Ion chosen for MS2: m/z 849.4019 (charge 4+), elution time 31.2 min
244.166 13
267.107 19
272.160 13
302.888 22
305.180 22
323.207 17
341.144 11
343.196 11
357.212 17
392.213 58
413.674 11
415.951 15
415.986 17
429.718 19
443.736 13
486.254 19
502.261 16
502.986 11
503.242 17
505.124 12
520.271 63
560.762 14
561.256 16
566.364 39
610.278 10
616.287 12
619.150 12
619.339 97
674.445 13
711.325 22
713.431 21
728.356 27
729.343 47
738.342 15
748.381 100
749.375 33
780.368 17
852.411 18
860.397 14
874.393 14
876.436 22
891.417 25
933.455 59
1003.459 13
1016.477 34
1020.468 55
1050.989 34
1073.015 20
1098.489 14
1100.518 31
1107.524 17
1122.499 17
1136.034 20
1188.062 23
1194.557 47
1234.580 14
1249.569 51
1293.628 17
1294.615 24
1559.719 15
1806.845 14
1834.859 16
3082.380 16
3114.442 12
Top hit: KDIENQYETQITQ[Deamidated]IEHEVSSSGQEVQSSAK picked at isotope +1 - 90%
Mods: deamidation on Q13 | Molecular formula: C141H225N39O58 | Calculated mass: 3392.5856 Da | Share of listed intensity explained: 65% | Backbone bonds with an ion: 19 of 29 | From protein: Keratin, type I cytoskeletal 9 (KRT9, P35527) | Species: Homo sapiens
Peak identities:
| m/z | ion |
|---|---|
| 748.381 | y7 |
| 619.339 | y6 |
| 520.271 | y5 |
| 933.455 | y9 |
| 392.213 | y4 |
| 1020.468 | b8 |
| 1249.569 | b10 |
| 1194.557 | y12 |
| 1016.477 | y19 2+ |
| 1050.989 | b17 2+ |
| 1100.518 | b18 2+ |
| 728.356 | b6 |
| 891.417 | b7 |
| 305.180 | y3 |
| 876.436 | y8 |
| 711.325 | b6-NH3 |
| 1073.015 | y20 2+ |
| 486.254 | b4 |
| 429.718 | y8-H2O 2+ |
| 267.107 | int(EH) |
| 1293.628 | y13 |
| 503.242 | y5-NH3 |
| 1107.524 | y11 |
| 357.212 | b3 |
| 780.368 | y15 2+ |
| 1834.859 | b15 |
| 561.256 | b9 2+ |
| 502.261 | y5-H2O |
| 1559.719 | y15 |
| 874.393 | b7-NH3 |
| 1003.459 | y10-NH3 |
| 616.287 | b10-H2O 2+ |
| 343.196 | int(TQI) |

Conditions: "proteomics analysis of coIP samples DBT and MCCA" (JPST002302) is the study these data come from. Organism(s): Mus musculus. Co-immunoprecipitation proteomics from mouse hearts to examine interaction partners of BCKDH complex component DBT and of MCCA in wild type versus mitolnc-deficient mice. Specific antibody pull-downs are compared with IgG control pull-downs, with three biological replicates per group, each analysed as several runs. The enzyme used for digestion was trypsin. Fragmentation was carried out by HCD, with Q Exactive as the instrument.